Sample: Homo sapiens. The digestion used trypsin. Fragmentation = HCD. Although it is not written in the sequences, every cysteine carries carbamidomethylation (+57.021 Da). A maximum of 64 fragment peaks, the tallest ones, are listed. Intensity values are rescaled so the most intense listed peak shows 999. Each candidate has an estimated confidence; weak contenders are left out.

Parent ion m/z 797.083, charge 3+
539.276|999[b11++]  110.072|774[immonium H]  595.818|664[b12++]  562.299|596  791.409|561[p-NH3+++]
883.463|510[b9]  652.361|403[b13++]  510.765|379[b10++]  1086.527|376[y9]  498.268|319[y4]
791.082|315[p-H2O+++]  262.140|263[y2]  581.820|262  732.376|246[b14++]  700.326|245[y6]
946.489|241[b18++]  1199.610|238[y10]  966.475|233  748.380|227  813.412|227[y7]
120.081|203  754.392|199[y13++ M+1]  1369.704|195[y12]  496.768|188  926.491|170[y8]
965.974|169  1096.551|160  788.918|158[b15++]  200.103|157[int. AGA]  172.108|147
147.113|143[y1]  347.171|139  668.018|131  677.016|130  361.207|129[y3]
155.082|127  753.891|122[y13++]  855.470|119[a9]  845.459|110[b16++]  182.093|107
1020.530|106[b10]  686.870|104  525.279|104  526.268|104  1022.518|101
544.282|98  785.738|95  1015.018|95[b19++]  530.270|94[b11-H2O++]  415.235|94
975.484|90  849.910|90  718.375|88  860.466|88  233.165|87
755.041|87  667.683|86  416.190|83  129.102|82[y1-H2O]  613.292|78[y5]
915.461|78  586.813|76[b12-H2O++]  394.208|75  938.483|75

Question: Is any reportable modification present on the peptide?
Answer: None to report.

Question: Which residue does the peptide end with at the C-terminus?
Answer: Lysine [K].

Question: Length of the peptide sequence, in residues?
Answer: 22 residues.

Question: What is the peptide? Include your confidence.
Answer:
1. ELERGVAGAHGLLCLLSDHVDK 0.99

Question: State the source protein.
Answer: Glyoxylate reductase/hydroxypyruvate reductase (GRHPR, Q9UBQ7), residues 44 to 65.

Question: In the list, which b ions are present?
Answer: b9, b10, b11, b12, b13, b14, b15, b16, b18 and b19.

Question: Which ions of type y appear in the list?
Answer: y1, y2, y3, y4, y5, y6, y7, y8, y9, y10, y12 and y13.

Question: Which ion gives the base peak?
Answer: m/z 539.276 is labelled b11++, which refers to the first 11 residues (ELERGVAGAHG), charge 2+.